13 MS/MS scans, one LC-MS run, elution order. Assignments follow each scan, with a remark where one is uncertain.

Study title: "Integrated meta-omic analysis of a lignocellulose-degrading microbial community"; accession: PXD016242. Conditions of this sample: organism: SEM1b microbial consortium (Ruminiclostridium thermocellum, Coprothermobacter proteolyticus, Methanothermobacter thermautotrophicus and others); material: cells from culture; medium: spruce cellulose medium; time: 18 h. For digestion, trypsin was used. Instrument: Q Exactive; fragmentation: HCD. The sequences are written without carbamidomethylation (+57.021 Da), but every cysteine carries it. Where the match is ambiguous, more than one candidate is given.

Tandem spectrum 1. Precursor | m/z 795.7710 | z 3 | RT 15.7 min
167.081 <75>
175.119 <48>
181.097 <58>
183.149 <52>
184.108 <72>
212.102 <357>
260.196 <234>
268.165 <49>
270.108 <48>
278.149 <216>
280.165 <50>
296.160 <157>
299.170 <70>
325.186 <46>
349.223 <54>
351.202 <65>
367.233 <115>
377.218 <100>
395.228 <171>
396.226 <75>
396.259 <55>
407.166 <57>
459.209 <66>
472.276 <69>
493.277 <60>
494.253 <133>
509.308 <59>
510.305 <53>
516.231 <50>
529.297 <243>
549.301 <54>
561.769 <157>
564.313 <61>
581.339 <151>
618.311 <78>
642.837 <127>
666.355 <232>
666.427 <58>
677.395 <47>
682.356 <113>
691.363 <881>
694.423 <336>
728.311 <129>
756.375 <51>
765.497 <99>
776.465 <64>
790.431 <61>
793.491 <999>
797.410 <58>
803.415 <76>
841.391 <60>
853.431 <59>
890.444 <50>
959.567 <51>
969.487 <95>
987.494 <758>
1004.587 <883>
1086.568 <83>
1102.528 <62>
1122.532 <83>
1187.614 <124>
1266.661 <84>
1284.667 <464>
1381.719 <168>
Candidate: KGPINAIVPNPPTVPSHHGPDLK
ID confidence: 0.99
Other contenders: none found
Precursor error: -2.2 ppm
Explained intensity: 85%
Observed mass: 2384.291 Da
Annotated peaks: y2 260.196, y4 472.276, y5 529.297, y6 666.355, y7 803.415, y8 890.444, y9 987.494, y9++ 494.253, y10 1086.568, y11 1187.614, y12 1284.667, y12++ 642.837, y13 1381.719, y13++ 691.363, b4 396.259, b5 510.305, b6 581.339, b7 694.423, b8 793.491, b10 1004.587, y9-H2O 969.487, y12-H2O 1266.661, y13-H2O++ 682.356, b5-NH3 493.277, b6-NH3 564.313, b7-NH3 677.395, b8-NH3 776.465, a7 666.427, a8 765.497, internal-PN-CO 184.108, internal-PN 212.102, internal-GPI 268.165, internal-GPD 270.108, internal-PPT-H2O 278.149, internal-PPT 296.160, internal-INA 299.170, internal-PIN 325.186, internal-PPTV 395.228, internal-PINA 396.226, internal-HGPD 407.166, internal-PSHH 459.209, internal-PINAI 509.308, internal-PSHHG 516.231

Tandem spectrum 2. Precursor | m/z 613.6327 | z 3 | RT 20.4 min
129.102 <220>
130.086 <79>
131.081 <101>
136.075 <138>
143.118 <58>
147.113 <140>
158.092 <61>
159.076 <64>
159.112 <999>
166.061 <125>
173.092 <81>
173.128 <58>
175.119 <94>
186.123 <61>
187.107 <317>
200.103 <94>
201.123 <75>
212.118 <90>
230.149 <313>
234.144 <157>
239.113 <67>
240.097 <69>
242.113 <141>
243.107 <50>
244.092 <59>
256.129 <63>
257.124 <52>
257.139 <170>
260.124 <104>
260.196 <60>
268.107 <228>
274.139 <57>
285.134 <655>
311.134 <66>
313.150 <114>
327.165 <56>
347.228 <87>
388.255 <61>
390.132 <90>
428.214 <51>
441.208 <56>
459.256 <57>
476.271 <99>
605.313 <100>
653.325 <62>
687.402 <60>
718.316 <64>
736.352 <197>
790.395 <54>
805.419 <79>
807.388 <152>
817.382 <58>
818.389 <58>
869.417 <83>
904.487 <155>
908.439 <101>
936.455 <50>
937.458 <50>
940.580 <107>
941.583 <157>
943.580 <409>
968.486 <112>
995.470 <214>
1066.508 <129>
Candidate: SVSATAQQASTAMEEISK
ID confidence: 0.99
Other contenders: none found
Precursor error: +1.9 ppm
Explained intensity: 43%
Observed mass: 1837.876 Da
Annotated peaks: y1 147.113, y2 234.144, y3 347.228, y4 476.271, y5 605.313, y6 736.352, y7 807.388, y8 908.439, y9 995.470, y10 1066.508, b2 187.107, b3 274.139, y1-H2O 129.102, y1-NH3 130.086, b3-H2O 256.129, b4-H2O 327.165, b5-H2O 428.214, a2 159.112, internal-SAT-H2O 242.113, internal-SAT 260.124, internal-MEE 390.132

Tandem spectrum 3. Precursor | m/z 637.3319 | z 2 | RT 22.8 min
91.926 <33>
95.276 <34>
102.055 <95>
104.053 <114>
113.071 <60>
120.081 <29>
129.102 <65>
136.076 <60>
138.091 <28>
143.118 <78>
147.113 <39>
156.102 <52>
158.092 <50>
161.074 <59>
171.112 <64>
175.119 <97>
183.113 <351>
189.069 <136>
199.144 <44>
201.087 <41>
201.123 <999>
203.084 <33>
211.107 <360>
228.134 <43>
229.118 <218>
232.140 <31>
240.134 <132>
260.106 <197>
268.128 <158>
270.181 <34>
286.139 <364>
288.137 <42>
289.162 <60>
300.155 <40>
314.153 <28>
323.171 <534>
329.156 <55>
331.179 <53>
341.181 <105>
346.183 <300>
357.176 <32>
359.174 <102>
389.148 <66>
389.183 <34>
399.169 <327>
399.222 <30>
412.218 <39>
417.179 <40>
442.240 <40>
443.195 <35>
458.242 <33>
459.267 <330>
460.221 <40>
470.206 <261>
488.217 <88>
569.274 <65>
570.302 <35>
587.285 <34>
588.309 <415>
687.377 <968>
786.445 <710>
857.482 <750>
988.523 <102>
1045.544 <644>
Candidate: EVGMAVVELGGGR
ID confidence: 0.99
Other contenders: none found
Precursor error: -0.3 ppm
Explained intensity: 83%
Observed mass: 1272.649 Da
Annotated peaks: y1 175.119, y2 232.140, y3 289.162, y4 346.183, y5 459.267, y6 588.309, y7 687.377, y8 786.445, y9 857.482, y10 988.523, y11 1045.544, b2 229.118, b3 286.139, b4 417.179, b5 488.217, b6 587.285, y1-NH3 158.092, y4-NH3 329.156, y5-NH3 442.240, y6-H2O 570.302, b2-H2O 211.107, b3-H2O 268.128, b4-H2O 399.169, b5-H2O 470.206, b6-H2O 569.274, a1 102.055, a2 201.123, a4 389.183, a5 460.221, internal-AV-CO 143.118, internal-GM-CO 161.074, internal-AV 171.112, internal-GM 189.069, internal-VV 199.144, internal-MA 203.084, internal-LGG 228.134, internal-GMA 260.106, internal-AVV 270.181, internal-VGM 288.137, internal-ELG 300.155, internal-ELGG 357.176, internal-VGMA 359.174, internal-AVVE 399.222, M immonium 104.053

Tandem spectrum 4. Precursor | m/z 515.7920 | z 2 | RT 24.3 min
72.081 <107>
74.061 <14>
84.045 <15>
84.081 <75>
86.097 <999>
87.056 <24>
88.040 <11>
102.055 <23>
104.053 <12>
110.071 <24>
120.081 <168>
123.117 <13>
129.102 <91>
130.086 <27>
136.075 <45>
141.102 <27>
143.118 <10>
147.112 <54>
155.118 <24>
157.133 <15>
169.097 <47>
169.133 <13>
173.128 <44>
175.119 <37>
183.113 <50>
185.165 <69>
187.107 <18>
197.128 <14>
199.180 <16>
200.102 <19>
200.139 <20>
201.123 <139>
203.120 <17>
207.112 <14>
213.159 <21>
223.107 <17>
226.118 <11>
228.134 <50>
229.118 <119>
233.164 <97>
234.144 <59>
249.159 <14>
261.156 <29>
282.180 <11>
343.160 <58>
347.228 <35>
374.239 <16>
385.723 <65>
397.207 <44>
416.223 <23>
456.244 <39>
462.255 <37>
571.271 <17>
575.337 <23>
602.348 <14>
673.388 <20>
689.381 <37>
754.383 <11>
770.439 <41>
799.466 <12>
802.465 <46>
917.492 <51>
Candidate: DINLDISLK
ID confidence: 0.65
Other contenders: none found
Observed mass: 1029.569 Da
Annotated peaks: y1 147.112, y3 347.228, y5 575.337, y7 802.465, b2 229.118, b3 343.160, b4 456.244, b5 571.271, y1-H2O 129.102, y1-NH3 130.086, a1 88.040, a2 201.123, internal-IN-CO 200.139, internal-IN 228.134, K-NH3 immonium 84.081, L/I immonium 86.097, N immonium 87.056

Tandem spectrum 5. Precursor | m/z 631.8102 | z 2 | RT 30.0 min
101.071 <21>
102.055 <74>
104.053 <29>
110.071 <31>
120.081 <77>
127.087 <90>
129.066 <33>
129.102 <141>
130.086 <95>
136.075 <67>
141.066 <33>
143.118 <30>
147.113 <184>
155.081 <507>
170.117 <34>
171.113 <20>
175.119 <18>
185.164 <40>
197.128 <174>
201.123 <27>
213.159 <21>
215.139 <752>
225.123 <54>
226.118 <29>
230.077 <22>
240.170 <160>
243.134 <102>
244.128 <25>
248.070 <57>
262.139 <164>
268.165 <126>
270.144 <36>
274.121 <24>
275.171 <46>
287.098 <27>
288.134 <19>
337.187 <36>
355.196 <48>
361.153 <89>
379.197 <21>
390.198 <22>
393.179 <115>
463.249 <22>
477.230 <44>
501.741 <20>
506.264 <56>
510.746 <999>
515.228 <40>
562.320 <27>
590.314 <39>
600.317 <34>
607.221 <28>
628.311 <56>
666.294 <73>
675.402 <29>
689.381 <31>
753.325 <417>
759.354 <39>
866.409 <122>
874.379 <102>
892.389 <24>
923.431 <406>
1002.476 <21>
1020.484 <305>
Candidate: ELPGIACLM[Oxidation]DK
ID confidence: 0.99
Other contenders: none found
Precursor error: +1.0 ppm
Explained intensity: 71%
Observed mass: 1261.606 Da
Annotated peaks: y1 147.113, y2 262.139, y6 753.325, y7 866.409, y8 923.431, y9 1020.484, y9++ 510.746, b2 243.134, y1-H2O 129.102, y1-NH3 130.086, y2-H2O 244.128, y9-H2O 1002.476, y9-H2O++ 501.741, b2-H2O 225.123, b4-H2O 379.197, a1 102.055, a2 215.139, internal-PG-CO 127.087, internal-GI-CO 143.118, internal-PG 155.081, internal-GI 171.113, internal-LPG 268.165, internal-CL 274.121, M immonium 104.053

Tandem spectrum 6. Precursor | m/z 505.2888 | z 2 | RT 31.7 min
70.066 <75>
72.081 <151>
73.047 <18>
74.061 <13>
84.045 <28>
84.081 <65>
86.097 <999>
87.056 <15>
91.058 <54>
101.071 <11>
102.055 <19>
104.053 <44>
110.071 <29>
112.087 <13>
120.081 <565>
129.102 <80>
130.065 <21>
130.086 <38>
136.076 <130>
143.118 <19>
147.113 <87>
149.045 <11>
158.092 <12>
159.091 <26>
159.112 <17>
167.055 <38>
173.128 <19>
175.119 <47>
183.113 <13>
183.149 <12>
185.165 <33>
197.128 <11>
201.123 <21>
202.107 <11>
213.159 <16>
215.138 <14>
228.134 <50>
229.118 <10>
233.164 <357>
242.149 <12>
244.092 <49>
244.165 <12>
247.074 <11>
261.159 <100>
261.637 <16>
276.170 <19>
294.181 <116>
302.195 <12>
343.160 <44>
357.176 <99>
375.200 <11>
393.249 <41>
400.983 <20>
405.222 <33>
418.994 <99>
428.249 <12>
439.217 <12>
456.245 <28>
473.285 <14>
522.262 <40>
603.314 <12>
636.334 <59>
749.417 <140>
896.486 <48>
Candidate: LFLNEVFK
ID confidence: 0.99
Other contenders: none found
Precursor error: -1.4 ppm
Explained intensity: 76%
Observed mass: 1008.563 Da
Annotated peaks: y1 147.113, y2 294.181, y3 393.249, y5 636.334, y6 749.417, y7 896.486, b2 261.159, y1-H2O 129.102, y1-NH3 130.086, y2-H2O 276.170, a2 233.164, internal-EV-CO 201.123, internal-LN 228.134, internal-EV 229.118, internal-NE 244.092, internal-NEV 343.160, internal-LNE 357.176, internal-FLN 375.200, internal-LNEV 456.245, V immonium 72.081, E-H2O immonium 84.045, K-NH3 immonium 84.081, L/I immonium 86.097, N immonium 87.056, E immonium 102.055, F immonium 120.081

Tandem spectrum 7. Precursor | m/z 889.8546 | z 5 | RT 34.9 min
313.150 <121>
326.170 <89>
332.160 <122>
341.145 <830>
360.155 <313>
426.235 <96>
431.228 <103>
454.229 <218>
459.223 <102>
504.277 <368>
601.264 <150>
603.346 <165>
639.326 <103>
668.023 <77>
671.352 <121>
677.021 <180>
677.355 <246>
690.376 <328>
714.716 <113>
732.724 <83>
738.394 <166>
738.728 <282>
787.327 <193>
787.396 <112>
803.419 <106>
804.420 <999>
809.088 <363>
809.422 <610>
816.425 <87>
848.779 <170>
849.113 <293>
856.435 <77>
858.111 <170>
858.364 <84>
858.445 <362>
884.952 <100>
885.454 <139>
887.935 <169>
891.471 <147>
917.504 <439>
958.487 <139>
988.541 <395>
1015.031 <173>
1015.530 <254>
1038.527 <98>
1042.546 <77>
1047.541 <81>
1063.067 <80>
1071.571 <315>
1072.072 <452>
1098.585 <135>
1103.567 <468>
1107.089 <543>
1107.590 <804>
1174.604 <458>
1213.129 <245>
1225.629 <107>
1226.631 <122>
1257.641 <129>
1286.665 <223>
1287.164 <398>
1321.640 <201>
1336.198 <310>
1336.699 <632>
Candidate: ELTLAAHHVNSHAIHHFLIAPDFVPENLM[Oxidation]ADAINSVSEIR
ID confidence: 0.90
Other contenders: none found
Precursor error: -0.5 ppm
Explained intensity: 85%
Observed mass: 4444.237 Da
Annotated peaks: y4 504.277, y5 603.346, y6 690.376, y7 804.420, y8 917.504, y9 988.541, y10 1103.567, y11 1174.604, y12 1321.640, y16++ 887.935, b15++ 816.425, b16++ 884.952, b17++ 958.487, b17+++ 639.326, b18++ 1015.031, b18+++ 677.021, b19++ 1071.571, b19+++ 714.716, b20++ 1107.089, b20+++ 738.394, b22++ 1213.129, b22+++ 809.088, b23++ 1286.665, b23+++ 858.111, b24++ 1336.198, y7-NH3 787.396, y12-CH4SO 1257.641, b3-H2O 326.170, b20-NH3++ 1098.585, internal-PEN 341.145, internal-PDF 360.155, internal-PENL 454.229, internal-PDFV 459.223, internal-PENLM[Oxidation] 601.264, b18+++ isotope 677.355, b20+++ isotope 738.728, b22+++ isotope 809.422, b23+++ isotope 858.445, b16++ isotope 885.454, b18++ isotope 1015.530, b19++ isotope 1072.072, b20++ isotope 1107.590, b23++ isotope 1287.164, b24++ isotope 1336.699

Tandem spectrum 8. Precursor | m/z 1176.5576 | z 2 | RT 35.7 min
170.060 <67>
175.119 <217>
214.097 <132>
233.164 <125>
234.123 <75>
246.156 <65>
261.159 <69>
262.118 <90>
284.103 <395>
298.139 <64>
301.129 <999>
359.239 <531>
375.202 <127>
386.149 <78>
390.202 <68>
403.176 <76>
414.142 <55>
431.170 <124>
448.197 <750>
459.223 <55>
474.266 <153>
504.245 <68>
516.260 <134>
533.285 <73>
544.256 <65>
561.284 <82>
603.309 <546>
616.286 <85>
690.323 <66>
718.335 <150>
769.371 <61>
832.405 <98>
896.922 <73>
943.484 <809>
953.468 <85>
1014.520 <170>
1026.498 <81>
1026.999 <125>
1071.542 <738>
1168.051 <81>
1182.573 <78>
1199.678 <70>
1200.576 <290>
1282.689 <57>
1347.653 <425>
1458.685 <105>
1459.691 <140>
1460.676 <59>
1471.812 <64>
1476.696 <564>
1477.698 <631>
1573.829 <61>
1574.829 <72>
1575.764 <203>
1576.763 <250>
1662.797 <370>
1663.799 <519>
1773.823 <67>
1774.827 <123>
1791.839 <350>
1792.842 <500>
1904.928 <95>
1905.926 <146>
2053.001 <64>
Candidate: WNFIESVEFEGAPKDEDLAR
ID confidence: 0.99
Other contenders: none found
Precursor error: -2.7 ppm
Explained intensity: 89%
Observed mass: 2351.101 Da
Annotated peaks: y1 175.119, y2 246.156, y3 359.239, y4 474.266, y5 603.309, y6 718.335, y8 943.484, y9 1014.520, y10 1071.542, y11 1200.576, y12 1347.653, y13 1476.696, y14 1575.764, y15 1662.797, y16 1791.839, y17 1904.928, y18++ 1026.498, b2 301.129, b3 448.197, b4 561.284, b5 690.323, y11-H2O 1182.573, y13-H2O 1458.685, y16-H2O 1773.823, b2-NH3 284.103, b3-NH3 431.170, b4-NH3 544.256, a4 533.285, prec-NH3++ 1168.051, internal-FI-CO 233.164, internal-NF-CO 234.123, internal-FI 261.159, internal-NF 262.118, internal-NFI 375.202, internal-FIE 390.202, internal-NFIE 504.245, y18++ isotope 1026.999, y13-H2O isotope 1459.691, y13 isotope 1477.698, y14 isotope 1576.763, y15 isotope 1663.799, y16-H2O isotope 1774.827, y16 isotope 1792.842, y17 isotope 1905.926

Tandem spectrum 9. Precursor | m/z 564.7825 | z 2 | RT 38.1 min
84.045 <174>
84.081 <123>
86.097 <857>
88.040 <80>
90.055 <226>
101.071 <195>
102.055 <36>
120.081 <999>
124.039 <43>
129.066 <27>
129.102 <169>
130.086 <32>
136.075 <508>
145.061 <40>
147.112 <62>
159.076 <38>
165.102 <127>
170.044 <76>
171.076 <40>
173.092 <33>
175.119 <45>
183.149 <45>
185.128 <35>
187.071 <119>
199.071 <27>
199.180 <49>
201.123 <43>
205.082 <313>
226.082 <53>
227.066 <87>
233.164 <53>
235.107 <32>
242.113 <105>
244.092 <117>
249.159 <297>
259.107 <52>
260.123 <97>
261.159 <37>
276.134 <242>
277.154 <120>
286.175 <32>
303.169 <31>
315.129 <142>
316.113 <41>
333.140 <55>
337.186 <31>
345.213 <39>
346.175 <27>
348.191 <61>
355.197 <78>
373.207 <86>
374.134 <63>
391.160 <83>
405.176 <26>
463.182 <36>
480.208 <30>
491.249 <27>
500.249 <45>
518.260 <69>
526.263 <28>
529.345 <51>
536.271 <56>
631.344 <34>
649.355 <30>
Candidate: YLSTALFQDA
ID confidence: 0.99
Other contenders: none found
Precursor error: +0.5 ppm
Explained intensity: 76%
Observed mass: 1127.550 Da
Annotated peaks: y1 90.055, y2 205.082, y3 333.140, y4 480.208, b2 277.154, b5 536.271, b6 649.355, y2-H2O 187.071, y3-H2O 315.129, y3-NH3 316.113, y4-NH3 463.182, b3-H2O 346.175, b5-H2O 518.260, b6-H2O 631.344, a2 249.159, internal-TA 173.092, internal-AL 185.128, internal-LS 201.123, internal-LF-CO 233.164, internal-STA-H2O 242.113, internal-QD 244.092, internal-STA 260.123, internal-LF 261.159, internal-FQ 276.134, internal-TAL 286.175, internal-LSTA 373.207, internal-FQD 391.160, Q-NH3 immonium 84.045, L/I immonium 86.097, D immonium 88.040, Q immonium 101.071, F immonium 120.081, Y immonium 136.075

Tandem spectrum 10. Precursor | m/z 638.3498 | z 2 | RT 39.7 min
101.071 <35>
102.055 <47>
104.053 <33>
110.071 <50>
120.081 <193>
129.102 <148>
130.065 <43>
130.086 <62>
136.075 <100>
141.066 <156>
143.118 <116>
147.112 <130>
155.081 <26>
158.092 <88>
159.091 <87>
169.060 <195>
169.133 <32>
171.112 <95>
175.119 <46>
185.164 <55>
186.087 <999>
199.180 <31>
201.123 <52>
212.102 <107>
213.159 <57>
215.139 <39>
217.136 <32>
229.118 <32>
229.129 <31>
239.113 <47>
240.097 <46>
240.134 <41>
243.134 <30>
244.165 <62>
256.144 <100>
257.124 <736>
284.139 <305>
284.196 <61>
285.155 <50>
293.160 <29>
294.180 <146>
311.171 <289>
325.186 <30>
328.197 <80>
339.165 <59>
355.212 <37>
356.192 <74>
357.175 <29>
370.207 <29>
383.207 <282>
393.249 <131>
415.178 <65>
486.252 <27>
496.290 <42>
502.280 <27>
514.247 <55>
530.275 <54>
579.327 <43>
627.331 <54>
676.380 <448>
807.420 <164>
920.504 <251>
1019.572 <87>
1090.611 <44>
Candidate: ANAVLMPWVFK
ID confidence: 0.99
Other contenders: none found
Precursor error: +0.4 ppm
Explained intensity: 78%
Observed mass: 1274.685 Da
Annotated peaks: y1 147.112, y2 294.180, y3 393.249, y4 579.327, y5 676.380, y6 807.420, y7 920.504, y8 1019.572, y9 1090.611, b2 186.087, b3 257.124, b4 356.192, y1-H2O 129.102, y1-NH3 130.086, b2-NH3 169.060, b3-H2O 239.113, b3-NH3 240.097, b4-NH3 339.165, a2 158.092, a3 229.129, a4 328.197, internal-AV-CO 143.118, internal-AV 171.112, internal-VL-CO 185.164, internal-VL 213.159, internal-PW-CO 256.144, internal-PW 284.139, internal-AVL 284.196, internal-NAV 285.155, internal-PWV 383.207, internal-MPW 415.178, internal-MPWV 514.247, internal-PWVF 530.275, M immonium 104.053, F immonium 120.081, W immonium 159.091

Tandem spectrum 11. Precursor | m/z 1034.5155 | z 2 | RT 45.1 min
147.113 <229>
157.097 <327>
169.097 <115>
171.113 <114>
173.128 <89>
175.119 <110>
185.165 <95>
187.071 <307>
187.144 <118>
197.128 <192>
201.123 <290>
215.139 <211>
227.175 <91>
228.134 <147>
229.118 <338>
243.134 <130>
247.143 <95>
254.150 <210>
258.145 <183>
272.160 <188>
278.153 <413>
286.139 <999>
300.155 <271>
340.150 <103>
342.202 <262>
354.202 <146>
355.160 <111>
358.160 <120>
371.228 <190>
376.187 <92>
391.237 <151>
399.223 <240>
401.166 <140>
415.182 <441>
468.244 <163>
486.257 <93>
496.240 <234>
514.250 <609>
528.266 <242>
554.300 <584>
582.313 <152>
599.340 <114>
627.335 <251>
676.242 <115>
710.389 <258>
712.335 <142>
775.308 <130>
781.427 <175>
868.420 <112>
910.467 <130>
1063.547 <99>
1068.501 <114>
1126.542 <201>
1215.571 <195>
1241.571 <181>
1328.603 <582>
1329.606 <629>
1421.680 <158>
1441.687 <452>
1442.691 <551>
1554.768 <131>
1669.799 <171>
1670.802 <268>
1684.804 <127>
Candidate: VGEIDILSDSEEAGVYIMK
ID confidence: 0.99
Other contenders: none found
Precursor error: +4.0 ppm
Explained intensity: 77%
Observed mass: 2067.016 Da
Annotated peaks: y1 147.113, y2 278.153, y3 391.237, y4 554.300, y6 710.389, y7 781.427, y8 910.467, y10 1126.542, y11 1241.571, y12 1328.603, y13 1441.687, y14 1554.768, y15 1669.799, b2 157.097, b3 286.139, b4 399.223, b5 514.250, b6 627.335, y13-H2O++ 712.335, b5-H2O 496.240, a3 258.145, a4 371.228, a5 486.257, a6 599.340, internal-LS-CO 173.128, internal-GE 187.071, internal-LS 201.123, internal-EI-CO 215.139, internal-IL 227.175, internal-AGV 228.134, internal-ID 229.118, internal-EI 243.134, internal-GEI 300.155, internal-EID-H2O 340.150, internal-IDI 342.202, internal-EID 358.160, internal-GEID 415.182, y12 isotope 1329.606, y13 isotope 1442.691, y15 isotope 1670.802

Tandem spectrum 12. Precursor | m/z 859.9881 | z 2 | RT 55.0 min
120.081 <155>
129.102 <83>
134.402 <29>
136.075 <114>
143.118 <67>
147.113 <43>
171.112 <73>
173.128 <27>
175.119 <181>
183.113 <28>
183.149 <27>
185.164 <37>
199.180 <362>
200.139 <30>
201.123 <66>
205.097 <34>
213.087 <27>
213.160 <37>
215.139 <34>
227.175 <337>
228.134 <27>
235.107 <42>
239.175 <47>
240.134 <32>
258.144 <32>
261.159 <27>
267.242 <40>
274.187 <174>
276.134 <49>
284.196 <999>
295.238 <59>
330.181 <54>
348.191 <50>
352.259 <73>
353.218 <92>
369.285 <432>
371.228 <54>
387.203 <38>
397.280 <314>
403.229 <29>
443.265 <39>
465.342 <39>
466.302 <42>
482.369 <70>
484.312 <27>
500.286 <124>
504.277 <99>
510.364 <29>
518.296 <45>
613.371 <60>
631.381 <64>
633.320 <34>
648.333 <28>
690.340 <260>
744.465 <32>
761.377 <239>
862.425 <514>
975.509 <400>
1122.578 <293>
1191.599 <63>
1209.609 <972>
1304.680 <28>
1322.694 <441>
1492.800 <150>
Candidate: LLGLISFLTAGETEVR
ID confidence: 0.99
Other contenders: none found
Precursor error: +0.1 ppm
Explained intensity: 83%
Observed mass: 1717.962 Da
Annotated peaks: y1 175.119, y2 274.187, y3 403.229, y4 504.277, y5 633.320, y6 690.340, y7 761.377, y8 862.425, y9 975.509, y10 1122.578, y11 1209.609, y12 1322.694, y14 1492.800, b2 227.175, b3 284.196, b4 397.280, b5 510.364, b7 744.465, y11-H2O 1191.599, y12-H2O 1304.680, a2 199.180, a4 369.285, a5 482.369, internal-LG-CO 143.118, internal-LG 171.112, internal-IS-CO 173.128, internal-IS-H2O 183.113, internal-IS 201.123, internal-LT 215.139, internal-SF 235.107, internal-FL 261.159, internal-ISF-H2O 330.181, internal-ISF 348.191, internal-GLIS 371.228, F immonium 120.081

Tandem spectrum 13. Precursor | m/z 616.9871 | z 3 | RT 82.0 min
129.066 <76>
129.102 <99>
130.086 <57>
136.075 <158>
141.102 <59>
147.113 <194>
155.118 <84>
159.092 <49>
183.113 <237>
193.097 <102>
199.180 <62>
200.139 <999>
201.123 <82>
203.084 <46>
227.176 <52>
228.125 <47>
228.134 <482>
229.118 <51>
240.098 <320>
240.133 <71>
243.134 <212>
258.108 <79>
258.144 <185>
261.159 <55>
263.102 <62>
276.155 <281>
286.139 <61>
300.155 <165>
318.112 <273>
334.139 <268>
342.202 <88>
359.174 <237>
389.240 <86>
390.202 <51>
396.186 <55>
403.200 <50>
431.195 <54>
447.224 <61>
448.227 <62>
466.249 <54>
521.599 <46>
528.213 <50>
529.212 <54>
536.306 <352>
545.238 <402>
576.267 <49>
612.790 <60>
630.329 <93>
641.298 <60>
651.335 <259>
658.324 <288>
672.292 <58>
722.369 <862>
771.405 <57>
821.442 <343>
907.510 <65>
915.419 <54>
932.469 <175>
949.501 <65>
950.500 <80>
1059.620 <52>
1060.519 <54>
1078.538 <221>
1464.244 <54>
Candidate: NLMADILEQVADFLEK
ID confidence: 0.99
Other contenders: none found
Precursor error: +3.0 ppm
Explained intensity: 83%
Observed mass: 1847.939 Da
Annotated peaks: y1 147.113, y2 276.155, y3 389.240, y4 536.306, y5 651.335, y6 722.369, y7 821.442, y8 949.501, y9 1078.538, b2 228.134, b3 359.174, b5 545.238, b6 658.324, b7 771.405, y1-H2O 129.102, y1-NH3 130.086, y2-H2O 258.144, y8-NH3 932.469, y8-H2O++ 466.249, y9-H2O 1060.519, b5-NH3 528.213, b6-NH3 641.298, a2 200.139, a6 630.329, internal-IL-CO 199.180, internal-DI-CO 201.123, internal-MA 203.084, internal-IL 227.176, internal-DI 229.118, internal-EQ-H2O 240.098, internal-LE 243.134, internal-EQ 258.108, internal-FL 261.159, internal-DF 263.102, internal-VAD 286.139, internal-ADI 300.155, internal-MAD 318.112, internal-ADF 334.139, internal-DIL 342.202, internal-FLE 390.202, internal-LMAD 431.195, internal-ADFL 447.224